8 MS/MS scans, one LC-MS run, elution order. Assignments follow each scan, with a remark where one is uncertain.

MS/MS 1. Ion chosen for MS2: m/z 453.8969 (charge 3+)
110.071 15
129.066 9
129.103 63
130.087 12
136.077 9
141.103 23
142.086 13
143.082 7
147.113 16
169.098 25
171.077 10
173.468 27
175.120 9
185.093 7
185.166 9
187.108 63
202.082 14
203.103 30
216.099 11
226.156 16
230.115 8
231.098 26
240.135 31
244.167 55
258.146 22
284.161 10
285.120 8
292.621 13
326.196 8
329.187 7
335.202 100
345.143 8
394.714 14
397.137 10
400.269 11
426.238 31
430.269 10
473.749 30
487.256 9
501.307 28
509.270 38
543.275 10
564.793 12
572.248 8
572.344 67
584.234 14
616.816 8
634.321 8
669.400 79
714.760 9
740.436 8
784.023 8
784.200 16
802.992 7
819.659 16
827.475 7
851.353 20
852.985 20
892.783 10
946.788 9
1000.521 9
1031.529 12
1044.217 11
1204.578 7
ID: TENSTSAPAAK[+58.0055]PK
Posterior probability: 0.75
Could also be: other, 0.25
Identified fragments:
* 129.103 = y1-H2O+
* 130.087 = y1-NH3+
* 147.113 = y1+
* 203.103 = a2+
* 226.156 = y2-H2O+
* 231.098 = b2+
* 240.135 = int(APA)
* 244.167 = y2+
* 329.187 = int(AAK[+58.0055])
* 335.202 = y6++
* 345.143 = b3+
* 426.238 = int(PAAK[+58.0055])
* 430.269 = y3+
* 501.307 = y4+
* 572.344 = y5+
* 669.400 = y6+
* 740.436 = y7+
* 827.475 = y8+

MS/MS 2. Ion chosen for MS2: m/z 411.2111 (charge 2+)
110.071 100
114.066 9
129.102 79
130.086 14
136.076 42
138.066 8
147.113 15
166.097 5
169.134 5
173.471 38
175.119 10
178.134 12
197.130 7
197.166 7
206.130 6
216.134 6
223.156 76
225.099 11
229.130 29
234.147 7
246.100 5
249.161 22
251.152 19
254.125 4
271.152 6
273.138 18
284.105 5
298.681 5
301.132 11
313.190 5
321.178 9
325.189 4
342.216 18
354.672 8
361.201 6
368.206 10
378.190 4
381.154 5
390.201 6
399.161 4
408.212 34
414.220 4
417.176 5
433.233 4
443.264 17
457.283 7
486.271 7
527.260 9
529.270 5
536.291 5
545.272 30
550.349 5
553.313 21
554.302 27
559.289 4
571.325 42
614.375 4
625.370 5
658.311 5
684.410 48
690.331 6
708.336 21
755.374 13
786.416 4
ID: IYHSSSK
Posterior probability: 0.99
Precursor error: -0.3 ppm
Identified fragments:
* 110.071 = H immonium
* 129.102 = y1-H2O+
* 130.086 = y1-NH3+
* 136.076 = Y immonium
* 147.113 = y1+
* 216.134 = y2-H2O+
* 234.147 = y2+
* 249.161 = a2+
* 273.138 = y5++
* 321.178 = y3+
* 354.672 = y6++
* 390.201 = y4-H2O+
* 408.212 = y4+
* 414.220 = b3+
* 527.260 = y5-H2O+
* 545.272 = y5+
* 690.331 = y6-H2O+
* 708.336 = y6+

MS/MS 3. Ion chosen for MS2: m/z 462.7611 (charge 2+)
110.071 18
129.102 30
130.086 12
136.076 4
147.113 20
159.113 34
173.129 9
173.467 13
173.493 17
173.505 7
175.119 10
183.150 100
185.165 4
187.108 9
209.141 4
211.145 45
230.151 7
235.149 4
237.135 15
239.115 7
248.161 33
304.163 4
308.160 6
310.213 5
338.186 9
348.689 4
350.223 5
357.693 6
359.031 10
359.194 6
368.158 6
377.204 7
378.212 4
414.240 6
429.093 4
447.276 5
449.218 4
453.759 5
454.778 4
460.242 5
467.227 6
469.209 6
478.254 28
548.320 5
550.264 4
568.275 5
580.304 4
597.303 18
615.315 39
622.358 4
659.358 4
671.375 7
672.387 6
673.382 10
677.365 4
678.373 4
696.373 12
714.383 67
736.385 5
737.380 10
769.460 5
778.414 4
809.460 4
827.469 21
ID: PIVHTETK
Posterior probability: 0.99
Precursor error: +0.0 ppm
Identified fragments:
* 110.071 = H immonium
* 129.102 = y1-H2O+
* 130.086 = y1-NH3+
* 147.113 = y1+
* 183.150 = a2+
* 209.141 = int(VH-CO)
* 211.145 = b2+
* 230.151 = y2-H2O+
* 237.135 = int(VH)
* 239.115 = int(HT)
* 248.161 = y2+
* 308.160 = y5++
* 310.213 = b3+
* 338.186 = int(VHT)
* 348.689 = y6-H2O++
* 350.223 = int(IVH)
* 357.693 = y6++
* 359.194 = y3-H2O+
* 368.158 = int(HTE)
* 377.204 = y3+
* 414.240 = y7++
* 447.276 = b4+
* 453.759 = precursor-H2O++
* 460.242 = y4-H2O+
* 467.227 = int(VHTE)
* 469.209 = int(HTET)
* 478.254 = y4+
* 548.320 = b5+
* 597.303 = y5-H2O+
* 615.315 = y5+
* 659.358 = b6-H2O+
* 677.365 = b6+
* 696.373 = y6-H2O+
* 714.383 = y6+
* 778.414 = b7+
* 809.460 = y7-H2O+
* 827.469 = y7+

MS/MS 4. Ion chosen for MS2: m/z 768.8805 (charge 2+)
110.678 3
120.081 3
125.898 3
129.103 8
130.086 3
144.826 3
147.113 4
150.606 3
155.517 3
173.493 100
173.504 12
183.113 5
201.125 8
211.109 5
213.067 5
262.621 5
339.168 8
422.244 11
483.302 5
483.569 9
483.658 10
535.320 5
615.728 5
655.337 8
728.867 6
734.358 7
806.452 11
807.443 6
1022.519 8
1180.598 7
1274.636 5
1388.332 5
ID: EVQGTSEN[+0.9840]GVIFQK
Posterior probability: 0.85
Could also be: other, 0.15
Precursor error: -0.2 ppm
Identified fragments:
* 120.081 = F immonium
* 129.103 = y1-H2O+
* 130.086 = y1-NH3+
* 147.113 = y1+
* 201.125 = a2+
* 211.109 = b2-H2O+
* 339.168 = b3-H2O+
* 422.244 = y3+
* 535.320 = y4+
* 806.452 = y7+
* 1022.519 = y9+
* 1180.598 = y11+

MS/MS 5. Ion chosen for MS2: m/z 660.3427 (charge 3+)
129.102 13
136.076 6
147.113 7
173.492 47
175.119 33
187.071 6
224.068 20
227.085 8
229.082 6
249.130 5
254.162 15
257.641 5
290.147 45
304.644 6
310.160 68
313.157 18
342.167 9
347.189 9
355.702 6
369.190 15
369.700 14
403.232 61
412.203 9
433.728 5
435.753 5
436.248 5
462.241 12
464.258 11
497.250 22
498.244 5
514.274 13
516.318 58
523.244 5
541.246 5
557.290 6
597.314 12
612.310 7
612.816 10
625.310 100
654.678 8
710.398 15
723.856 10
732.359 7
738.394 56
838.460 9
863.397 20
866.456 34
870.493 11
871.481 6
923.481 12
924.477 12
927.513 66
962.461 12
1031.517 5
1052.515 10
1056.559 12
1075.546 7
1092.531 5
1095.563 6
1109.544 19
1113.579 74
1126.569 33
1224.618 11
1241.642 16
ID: RPDQQLQGEGK[+226.0776]IIDR
Posterior probability: 0.90
Precursor error: +0.4 ppm
Identified fragments:
* 175.119 = y1+
* 187.071 = int(GE)
* 249.130 = b4++
* 254.162 = b2+
* 290.147 = y2+
* 304.644 = b5-NH3++
* 313.157 = b5++
* 369.190 = b3+
* 369.700 = b6++
* 403.232 = y3+
* 412.203 = int(GK[+226.0776])
* 433.728 = b7++
* 435.753 = y5++
* 462.241 = b8++
* 464.258 = y6++
* 497.250 = b4+
* 516.318 = y4+
* 541.246 = int(EGK[+226.0776])
* 557.290 = y8++
* 597.314 = a5+
* 612.310 = y9-H2O++
* 612.816 = y9-NH3++
* 625.310 = b5+
* 654.678 = precursor-NH3+++
* 710.398 = a6+
* 723.856 = b11-NH3++
* 732.359 = b11++
* 738.394 = b6+
* 838.460 = a7+
* 866.456 = b7+
* 870.493 = y5+
* 923.481 = b8+
* 924.477 = b8+ iso1
* 927.513 = y6+
* 1052.515 = b9+
* 1056.559 = y7+
* 1092.531 = b10-NH3+
* 1095.563 = y8-H2O+
* 1109.544 = b10+
* 1113.579 = y8+
* 1224.618 = y9-NH3+
* 1241.642 = y9+

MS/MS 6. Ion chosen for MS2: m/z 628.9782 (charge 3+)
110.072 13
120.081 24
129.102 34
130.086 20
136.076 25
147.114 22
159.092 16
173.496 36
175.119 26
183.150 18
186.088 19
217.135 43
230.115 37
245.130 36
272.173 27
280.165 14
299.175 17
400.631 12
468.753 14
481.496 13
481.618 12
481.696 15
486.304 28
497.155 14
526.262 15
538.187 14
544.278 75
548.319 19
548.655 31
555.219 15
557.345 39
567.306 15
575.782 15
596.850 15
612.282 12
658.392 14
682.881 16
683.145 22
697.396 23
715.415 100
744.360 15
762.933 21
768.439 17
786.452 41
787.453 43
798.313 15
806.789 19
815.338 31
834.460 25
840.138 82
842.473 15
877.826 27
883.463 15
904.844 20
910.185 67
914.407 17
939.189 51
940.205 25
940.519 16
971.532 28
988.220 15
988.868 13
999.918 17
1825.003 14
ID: N[+0.9840]GNGGPGPYVGQAGTATLPR
Posterior probability: 0.60
Could also be: NGN[+0.9840]GGPGPYVGQAGTATLPR, 0.35
Identified fragments, assuming the first:
* 136.076 = Y immonium
* 175.119 = y1+
* 230.115 = int(AGT)
* 272.173 = y2+
* 486.304 = y4+
* 538.187 = b7-NH3+
* 555.219 = b7+
* 557.345 = y5+
* 658.392 = y6+
* 697.396 = y7-H2O+
* 715.415 = y7+
* 768.439 = y8-H2O+
* 786.452 = y8+
* 798.313 = b9-NH3+
* 815.338 = b9+
* 914.407 = b10+
* 971.532 = y10+

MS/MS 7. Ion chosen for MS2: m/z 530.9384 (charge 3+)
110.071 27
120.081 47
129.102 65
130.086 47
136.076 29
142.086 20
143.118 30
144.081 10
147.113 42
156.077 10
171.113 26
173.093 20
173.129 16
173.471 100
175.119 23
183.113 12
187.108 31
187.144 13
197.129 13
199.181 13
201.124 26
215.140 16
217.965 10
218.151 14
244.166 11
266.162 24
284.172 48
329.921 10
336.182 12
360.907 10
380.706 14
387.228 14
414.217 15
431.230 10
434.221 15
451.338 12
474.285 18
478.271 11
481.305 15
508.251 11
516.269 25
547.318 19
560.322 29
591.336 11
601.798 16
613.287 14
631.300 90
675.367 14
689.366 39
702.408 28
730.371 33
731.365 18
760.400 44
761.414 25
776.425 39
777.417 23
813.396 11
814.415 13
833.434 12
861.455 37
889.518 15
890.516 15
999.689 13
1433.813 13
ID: K[+58.0055]SLEDVTAEYIHK
Posterior probability: 0.75
Could also be: other, 0.25
Identified fragments:
* 110.071 = H immonium
* 129.102 = y1-H2O+
* 130.086 = y1-NH3+
* 136.076 = Y immonium
* 147.113 = y1+
* 266.162 = y2-H2O+
* 284.172 = y2+
* 336.182 = y5-H2O++
* 380.706 = y6++
* 387.228 = b3+
* 414.217 = int(YIH)
* 431.230 = y7++
* 516.269 = b4+
* 560.322 = y4+
* 613.287 = b5-H2O+
* 631.300 = b5+
* 689.366 = y5+
* 730.371 = b6+
* 760.400 = y6+
* 813.396 = b7-H2O+
* 861.455 = y7+

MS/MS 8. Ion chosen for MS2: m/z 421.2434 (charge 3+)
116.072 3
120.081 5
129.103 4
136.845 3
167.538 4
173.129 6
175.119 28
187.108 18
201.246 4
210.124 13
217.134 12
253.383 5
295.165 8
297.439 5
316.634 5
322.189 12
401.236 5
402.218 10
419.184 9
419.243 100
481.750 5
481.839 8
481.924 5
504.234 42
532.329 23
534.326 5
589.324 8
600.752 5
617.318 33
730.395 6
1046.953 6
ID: TTK[+58.0055]DIILPFR
Posterior probability: 0.70
Could also be: other, 0.30
Identified fragments:
* 120.081 = F immonium
* 175.119 = y1+
* 210.124 = y3++
* 322.189 = y2+
* 402.218 = y3-NH3+
* 419.243 = y3+
* 504.234 = b4+
* 532.329 = y4+
* 589.324 = a5+
* 617.318 = b5+
* 730.395 = b6+

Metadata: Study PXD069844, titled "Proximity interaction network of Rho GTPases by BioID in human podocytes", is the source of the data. The sample was taken from Homo sapiens. BioID proximity labelling in immortalized human podocytes with BirA-tagged RhoA, Rac1 and Cdc42 baits. Baits cover wild-type, nucleotide-free and constitutively active forms to map interactors of each nucleotide state. Sample conditions: material: immortalized podocytes, streptavidin pulldown; treatment: BioID bait Rac1; genotype: wild type. Proteins were subjected to digestion with trypsin. The spectra were recorded on Orbitrap Fusion.